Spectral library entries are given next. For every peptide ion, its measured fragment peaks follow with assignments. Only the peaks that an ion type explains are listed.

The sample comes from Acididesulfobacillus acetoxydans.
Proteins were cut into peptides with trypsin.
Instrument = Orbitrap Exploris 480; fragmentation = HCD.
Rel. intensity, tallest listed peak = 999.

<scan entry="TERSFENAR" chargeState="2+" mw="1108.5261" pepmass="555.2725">
<ms2>
<ion moz="158.093" relInt="284" ann="y1-NH3"/>
<ion moz="175.121" relInt="665" ann="y1"/>
<ion moz="203.103" relInt="421" ann="a2"/>
<ion moz="229.128" relInt="129" ann="y2-NH3"/>
<ion moz="231.098" relInt="297" ann="b2"/>
<ion moz="360.199" relInt="527" ann="y3"/>
<ion moz="387.200" relInt="211" ann="b3"/>
<ion moz="431.714" relInt="132" ann="y7-NH3(2+)"/>
<ion moz="440.220" relInt="793" ann="y7(2+)"/>
<ion moz="489.238" relInt="187" ann="y4"/>
<ion moz="546.267" relInt="388" ann="precursor-H2O(2+)"/>
<ion moz="546.764" relInt="815" ann="precursor-NH3(2+)"/>
<ion moz="621.300" relInt="464" ann="b5"/>
<ion moz="636.313" relInt="155" ann="y5"/>
<ion moz="723.347" relInt="999" ann="y6"/>
<ion moz="750.340" relInt="510" ann="b6"/>
<ion moz="862.407" relInt="437" ann="y7-NH3"/>
<ion moz="864.393" relInt="582" ann="b7"/>
<ion moz="907.434" relInt="412" ann="a8"/>
<ion moz="935.414" relInt="359" ann="b8"/>
</ms2>
</scan>
Estimated probability: 99%

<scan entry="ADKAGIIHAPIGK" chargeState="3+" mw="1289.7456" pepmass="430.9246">
<ms2>
<ion moz="110.072" relInt="772" ann="H immonium"/>
<ion moz="129.103" relInt="999" ann="y1-H2O"/>
<ion moz="130.087" relInt="223" ann="y1-NH3"/>
<ion moz="147.114" relInt="290" ann="y1"/>
<ion moz="159.078" relInt="115" ann="a2"/>
<ion moz="186.125" relInt="244" ann="y2-H2O"/>
<ion moz="187.074" relInt="68" ann="b2"/>
<ion moz="204.135" relInt="394" ann="y2"/>
<ion moz="207.642" relInt="48" ann="y4(2+)"/>
<ion moz="242.152" relInt="81" ann="internal AGI"/>
<ion moz="268.170" relInt="99" ann="internal PIG"/>
<ion moz="297.161" relInt="85" ann="b3-H2O"/>
<ion moz="311.690" relInt="268" ann="y6(2+)"/>
<ion moz="315.169" relInt="47" ann="b3"/>
<ion moz="317.221" relInt="93" ann="y3"/>
<ion moz="368.226" relInt="132" ann="y7(2+)"/>
<ion moz="368.906" relInt="154" ann="y11(3+)"/>
<ion moz="370.249" relInt="55" ann="internal KAGI"/>
<ion moz="386.213" relInt="71" ann="b4"/>
<ion moz="403.733" relInt="301" ann="b8(2+)"/>
<ion moz="407.248" relInt="131" ann="y12(3+)"/>
<ion moz="414.273" relInt="583" ann="y4"/>
<ion moz="439.254" relInt="173" ann="b9(2+)"/>
<ion moz="443.226" relInt="47" ann="b5"/>
<ion moz="453.287" relInt="70" ann="y9(2+)"/>
<ion moz="485.311" relInt="492" ann="y5"/>
<ion moz="488.803" relInt="291" ann="y10(2+)"/>
<ion moz="528.315" relInt="257" ann="a6"/>
<ion moz="538.305" relInt="53" ann="b6-H2O"/>
<ion moz="552.856" relInt="129" ann="y11(2+)"/>
<ion moz="556.312" relInt="245" ann="b6"/>
<ion moz="610.370" relInt="85" ann="y12(2+)"/>
<ion moz="622.373" relInt="324" ann="y6"/>
<ion moz="641.404" relInt="74" ann="a7"/>
<ion moz="669.397" relInt="290" ann="b7"/>
<ion moz="735.457" relInt="116" ann="y7"/>
<ion moz="806.454" relInt="50" ann="b8"/>
<ion moz="877.502" relInt="82" ann="b9"/>
<ion moz="905.557" relInt="43" ann="y9"/>
<ion moz="976.607" relInt="62" ann="y10"/>
</ms2>
</scan>
Estimated probability: 99%